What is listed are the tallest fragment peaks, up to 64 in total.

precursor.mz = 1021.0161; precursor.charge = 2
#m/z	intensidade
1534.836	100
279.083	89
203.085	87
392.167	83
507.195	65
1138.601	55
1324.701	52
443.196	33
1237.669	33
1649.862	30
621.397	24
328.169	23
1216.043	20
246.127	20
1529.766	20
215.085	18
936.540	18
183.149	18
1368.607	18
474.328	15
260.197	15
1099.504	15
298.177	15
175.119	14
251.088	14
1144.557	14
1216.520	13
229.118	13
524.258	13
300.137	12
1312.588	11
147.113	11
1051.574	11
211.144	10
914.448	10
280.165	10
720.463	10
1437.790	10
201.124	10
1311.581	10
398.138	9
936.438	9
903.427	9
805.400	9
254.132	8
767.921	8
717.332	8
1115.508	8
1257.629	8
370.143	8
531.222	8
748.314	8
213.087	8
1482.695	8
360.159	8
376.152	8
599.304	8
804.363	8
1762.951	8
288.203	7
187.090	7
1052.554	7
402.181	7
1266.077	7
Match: M(+15.99)MLDPLSVSDSEVFTIIK, probability 60%; else MM(+15.99)LDPLSVSDSEVFTIIK, probability 40%
Neutral mass: 2040.018 Da
What each peak is for the first candidate: y1 147.11; internal-PL-CO 183.15; internal-LS 201.12; internal-PL 211.14; internal-DP 213.09; b2-CH4SO 215.09; internal-LD 229.12; a2 251.09; y2 260.20; b2 279.08; internal-PLS-H2O 280.17; internal-PLS 298.18; b3-CH4SO 328.17; internal-MLD 360.16; b3 392.17; b4-CH4SO 443.20; y4 474.33; b4 507.20; internal-PLSVSD 599.30; y5 621.40; b6 717.33; y6 720.46; y14++ 767.92; b7 804.36; b8 903.43; y8 936.54; y9 1051.57; y10 1138.60; y11 1237.67; y12 1324.70; y13 1437.79; y14 1534.84; y15 1649.86; y16 1762.95

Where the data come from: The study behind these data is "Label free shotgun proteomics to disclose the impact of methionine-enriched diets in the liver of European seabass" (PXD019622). Source organism: Dicentrarchus labrax. The sample: material: liver; time: 85 days of feeding. Protease for the digest: trypsin. The instrument in this experiment was Q Exactive.